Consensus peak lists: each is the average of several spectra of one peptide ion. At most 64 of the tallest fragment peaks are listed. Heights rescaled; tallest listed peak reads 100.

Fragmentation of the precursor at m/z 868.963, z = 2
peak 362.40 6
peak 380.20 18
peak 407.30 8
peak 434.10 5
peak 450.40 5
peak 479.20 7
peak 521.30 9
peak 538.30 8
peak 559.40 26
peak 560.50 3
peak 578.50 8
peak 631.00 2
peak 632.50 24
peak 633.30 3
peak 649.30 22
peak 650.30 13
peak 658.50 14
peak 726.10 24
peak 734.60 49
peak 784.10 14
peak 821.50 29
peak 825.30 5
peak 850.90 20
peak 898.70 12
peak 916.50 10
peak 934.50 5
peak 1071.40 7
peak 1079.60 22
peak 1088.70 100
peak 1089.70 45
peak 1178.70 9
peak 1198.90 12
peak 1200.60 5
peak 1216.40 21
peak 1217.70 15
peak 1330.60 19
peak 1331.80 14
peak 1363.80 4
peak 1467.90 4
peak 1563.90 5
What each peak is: y5 (559.40), y6 (658.50), y7 (821.50), y8 (934.50), y10 (1088.70), y11 (1216.40), y12 (1330.60), y13 (1467.90), y13++ (734.60), y14++ (784.10), b4 (407.30), b5 (521.30), b6 (649.30), b9 (916.50), b10 (1079.60), b11 (1178.70), b13 (1363.80), b6-NH3 (632.50), b9-H2O (898.70), b12-H2O (1217.70), y5 iso1 (560.50), y10 iso1 (1089.70)
Candidates:
- VAVHNQPGLYVGQQAR (prob. 0.99)
Elemental formula: C76H121N25O22; Explained intensity: 74%; Bonds covered: 10 of 15; Residues the ladder does not order: V1-A2, P7-G8, G12-Q13, Q14-R16

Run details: Origin (species): Escherichia coli. Fragmentation was carried out by CID. Fragments were measured at unit resolution, so match them within 0.5 m/z.